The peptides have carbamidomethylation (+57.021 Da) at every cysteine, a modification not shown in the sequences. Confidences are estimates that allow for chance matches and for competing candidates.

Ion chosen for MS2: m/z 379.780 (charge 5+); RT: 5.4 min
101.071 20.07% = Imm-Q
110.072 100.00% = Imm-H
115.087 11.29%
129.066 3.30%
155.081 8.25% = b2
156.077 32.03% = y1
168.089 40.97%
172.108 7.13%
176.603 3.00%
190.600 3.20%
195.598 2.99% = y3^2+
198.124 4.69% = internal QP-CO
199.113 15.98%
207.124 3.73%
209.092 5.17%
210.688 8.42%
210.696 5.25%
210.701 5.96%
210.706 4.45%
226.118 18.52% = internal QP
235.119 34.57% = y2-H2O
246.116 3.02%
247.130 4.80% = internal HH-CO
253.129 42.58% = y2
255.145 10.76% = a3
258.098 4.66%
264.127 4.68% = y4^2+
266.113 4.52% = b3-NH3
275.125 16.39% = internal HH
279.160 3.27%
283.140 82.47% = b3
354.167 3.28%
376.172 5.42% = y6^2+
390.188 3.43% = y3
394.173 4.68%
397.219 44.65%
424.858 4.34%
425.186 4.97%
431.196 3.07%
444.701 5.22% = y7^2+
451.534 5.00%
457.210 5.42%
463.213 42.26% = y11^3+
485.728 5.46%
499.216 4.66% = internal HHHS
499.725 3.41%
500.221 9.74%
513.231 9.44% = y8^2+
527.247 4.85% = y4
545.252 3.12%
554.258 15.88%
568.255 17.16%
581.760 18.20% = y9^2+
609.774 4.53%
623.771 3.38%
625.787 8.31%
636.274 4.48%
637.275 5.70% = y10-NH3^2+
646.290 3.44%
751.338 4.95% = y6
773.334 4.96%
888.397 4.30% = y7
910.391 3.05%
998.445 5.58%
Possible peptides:
1) PGQPQPQHHHSHHHPH (almost certain, 99%)
Backbone bonds with an ion: 11 of 15
From protein: FMR1-interacting protein NUFIP2 (NUFIP2, Q7Z417)
Position in protein: 5-20

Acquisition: The sample analysed here came from Homo sapiens. Acquired with HCD fragmentation.